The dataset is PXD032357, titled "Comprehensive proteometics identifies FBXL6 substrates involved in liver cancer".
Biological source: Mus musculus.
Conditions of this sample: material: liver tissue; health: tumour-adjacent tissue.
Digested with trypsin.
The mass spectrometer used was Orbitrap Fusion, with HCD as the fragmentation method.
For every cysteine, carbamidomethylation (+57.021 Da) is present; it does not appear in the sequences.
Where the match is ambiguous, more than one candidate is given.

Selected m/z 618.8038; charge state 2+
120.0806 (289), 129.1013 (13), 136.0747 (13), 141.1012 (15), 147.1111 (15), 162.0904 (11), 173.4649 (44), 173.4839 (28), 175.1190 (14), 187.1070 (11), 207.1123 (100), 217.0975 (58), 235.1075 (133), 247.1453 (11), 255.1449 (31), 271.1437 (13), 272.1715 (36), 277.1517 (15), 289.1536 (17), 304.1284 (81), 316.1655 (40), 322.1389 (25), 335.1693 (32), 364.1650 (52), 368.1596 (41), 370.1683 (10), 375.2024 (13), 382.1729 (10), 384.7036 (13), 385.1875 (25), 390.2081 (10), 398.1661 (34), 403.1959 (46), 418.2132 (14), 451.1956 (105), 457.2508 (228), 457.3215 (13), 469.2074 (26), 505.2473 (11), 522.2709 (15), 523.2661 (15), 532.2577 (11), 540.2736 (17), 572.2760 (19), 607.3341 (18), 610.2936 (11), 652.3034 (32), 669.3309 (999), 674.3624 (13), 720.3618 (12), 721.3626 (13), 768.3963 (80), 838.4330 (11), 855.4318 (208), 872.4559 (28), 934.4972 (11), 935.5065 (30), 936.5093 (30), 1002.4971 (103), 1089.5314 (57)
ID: FSFSVPDGQPR
Chance of being right: 99%
Precursor mass error: -0.4 ppm
Share of listed intensity explained: 81%
Matched peaks:
175.1190 → y1
272.1715 → y2
457.2508 → y4
572.2760 → y5
669.3309 → y6
335.1693 → y6^2
768.3963 → y7
384.7036 → y7^2
855.4318 → y8
1002.4971 → y9
1089.5314 → y10
235.1075 → b2
382.1729 → b3
469.2074 → b4
255.1449 → y2-NH3
652.3034 → y6-NH3
217.0975 → b2-H2O
364.1650 → b3-H2O
451.1956 → b4-H2O
207.1123 → a2
610.2936 → p-NH3^2
187.1070 → internal SV
304.1284 → internal SFS-H2O
322.1389 → internal SFS
398.1661 → internal PDGQ
120.0806 → F immonium